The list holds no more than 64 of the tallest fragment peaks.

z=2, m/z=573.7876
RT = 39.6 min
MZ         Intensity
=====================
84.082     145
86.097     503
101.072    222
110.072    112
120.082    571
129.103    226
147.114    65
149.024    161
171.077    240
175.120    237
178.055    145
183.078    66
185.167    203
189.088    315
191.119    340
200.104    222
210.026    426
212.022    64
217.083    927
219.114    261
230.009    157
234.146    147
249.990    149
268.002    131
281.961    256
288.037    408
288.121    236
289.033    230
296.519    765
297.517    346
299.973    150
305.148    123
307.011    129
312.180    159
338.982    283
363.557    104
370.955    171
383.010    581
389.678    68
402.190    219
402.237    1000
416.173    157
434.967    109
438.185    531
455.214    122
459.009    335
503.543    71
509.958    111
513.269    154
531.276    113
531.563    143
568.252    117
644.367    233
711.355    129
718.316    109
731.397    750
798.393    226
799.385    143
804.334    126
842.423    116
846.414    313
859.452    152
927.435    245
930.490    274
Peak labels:
- 147.114: y1
- 234.146: y2
- 402.237: y4
- 531.276: y5
- 644.367: y6
- 731.397: y7
- 859.452: y8
- 930.490: y9
- 217.083: b2
- 288.121: b3
- 416.173: b4
- 129.103: y1-H2O
- 513.269: y5-H2O
- 842.423: y8-NH3
- 189.088: a2
- 84.082: imm K-NH3
- 86.097: imm L/I
- 101.072: imm Q
Best candidate: TDAQSLEPASK - secure
PTMs: none
Chemical formula: C47H79N13O20
Precursor error: +3.7 ppm
Intensity explained: 36%
Bond coverage: 8 of 10
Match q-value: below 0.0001
Residues the ladder does not order: T1-D2, P8-A9

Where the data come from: Proteins were cut into peptides with trypsin. Acquired on Q Exactive.